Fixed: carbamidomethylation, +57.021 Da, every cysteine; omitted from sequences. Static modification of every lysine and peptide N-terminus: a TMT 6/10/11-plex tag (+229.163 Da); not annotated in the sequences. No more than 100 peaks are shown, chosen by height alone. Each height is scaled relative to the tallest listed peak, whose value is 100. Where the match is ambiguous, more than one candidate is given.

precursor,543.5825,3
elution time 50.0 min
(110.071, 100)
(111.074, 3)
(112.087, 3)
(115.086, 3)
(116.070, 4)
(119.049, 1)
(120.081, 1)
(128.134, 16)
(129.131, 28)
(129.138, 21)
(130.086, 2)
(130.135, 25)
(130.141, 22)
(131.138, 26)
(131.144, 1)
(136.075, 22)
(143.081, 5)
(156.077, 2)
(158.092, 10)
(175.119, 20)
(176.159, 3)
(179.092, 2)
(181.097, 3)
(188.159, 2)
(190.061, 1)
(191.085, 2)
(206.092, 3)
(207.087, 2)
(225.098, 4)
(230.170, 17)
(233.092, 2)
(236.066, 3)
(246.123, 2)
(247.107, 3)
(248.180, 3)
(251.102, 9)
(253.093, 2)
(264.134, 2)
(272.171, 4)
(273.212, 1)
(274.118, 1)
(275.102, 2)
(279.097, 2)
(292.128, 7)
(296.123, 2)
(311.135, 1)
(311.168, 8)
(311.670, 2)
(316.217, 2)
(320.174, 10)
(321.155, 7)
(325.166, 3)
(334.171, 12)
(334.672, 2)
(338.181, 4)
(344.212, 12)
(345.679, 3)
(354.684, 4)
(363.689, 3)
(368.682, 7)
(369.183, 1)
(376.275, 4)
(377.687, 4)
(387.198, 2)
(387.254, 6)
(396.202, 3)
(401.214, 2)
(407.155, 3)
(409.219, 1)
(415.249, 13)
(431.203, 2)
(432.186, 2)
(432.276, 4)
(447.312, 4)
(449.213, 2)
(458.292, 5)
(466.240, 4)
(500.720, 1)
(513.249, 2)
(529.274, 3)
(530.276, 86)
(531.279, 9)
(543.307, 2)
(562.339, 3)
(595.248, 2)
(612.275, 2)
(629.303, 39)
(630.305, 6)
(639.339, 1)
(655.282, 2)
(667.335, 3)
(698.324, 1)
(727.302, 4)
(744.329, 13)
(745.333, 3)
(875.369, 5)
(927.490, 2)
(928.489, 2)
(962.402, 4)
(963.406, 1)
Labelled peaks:
m/z 175.119: y1
m/z 338.181: y2
m/z 466.240: y3
m/z 629.303: y4
m/z 744.329: y5
m/z 875.369: y6
m/z 962.402: y7
m/z 344.212: b1
m/z 415.249: b2
m/z 530.276: b3
m/z 667.335: b4
m/z 334.171: b4 2+
m/z 377.687: b5 2+
m/z 500.720: b7 2+
m/z 158.092: y1-NH3
m/z 320.174: y2-H2O
m/z 321.155: y2-NH3
m/z 449.213: y3-NH3
m/z 612.275: y4-NH3
m/z 727.302: y5-NH3
m/z 513.249: b3-NH3
m/z 325.166: b4-H2O 2+
m/z 368.682: b5-H2O 2+
m/z 316.217: a1
m/z 387.254: a2
m/z 639.339: a4
m/z 207.087: internal HS-H2O
m/z 225.098: internal HS
m/z 251.102: internal N(deam)Y-CO
m/z 253.093: internal DH
m/z 264.134: internal YQ-CO
m/z 279.097: internal N(deam)Y
m/z 292.128: internal YQ
m/z 407.155: internal N(deam)YQ
m/z 110.071: imm H
m/z 112.087: imm R-NH3
m/z 136.075: imm Y
m/z 230.170: intact tag
m/z 128.134: tag reporter
m/z 129.131: tag reporter
m/z 129.138: tag reporter
m/z 130.135: tag reporter
m/z 130.141: tag reporter
m/z 131.138: tag reporter
m/z 131.144: tag reporter
m/z 111.074: imm H M+1
m/z 334.672: b4 2+ M+1
m/z 369.183: b5-H2O 2+ M+1
m/z 531.279: b3 M+1
m/z 630.305: y4 M+1
m/z 745.333: y5 M+1
m/z 963.406: y7 M+1
Top candidate: NADHSMN(deam)YQYR
How sure: 99%
Theoretical neutral mass: 1627.7252 Da
Error: +0.3 ppm
Matched intensity: 83%
Bond coverage: 10 of 10
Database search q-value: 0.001
Protein match: Interleukin enhancer-binding factor 3 (ILF3, Q12906)
Residues: 884-894
Protein's organism: Homo sapiens
Neutral mass: 1627.726 Da
Order not fixed by the main ion series: none

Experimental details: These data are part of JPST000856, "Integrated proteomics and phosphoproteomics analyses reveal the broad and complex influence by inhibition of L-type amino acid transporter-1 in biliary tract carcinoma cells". This one is from Homo sapiens. Enzyme used for proteolysis: trypsin. The instrument was Q Exactive.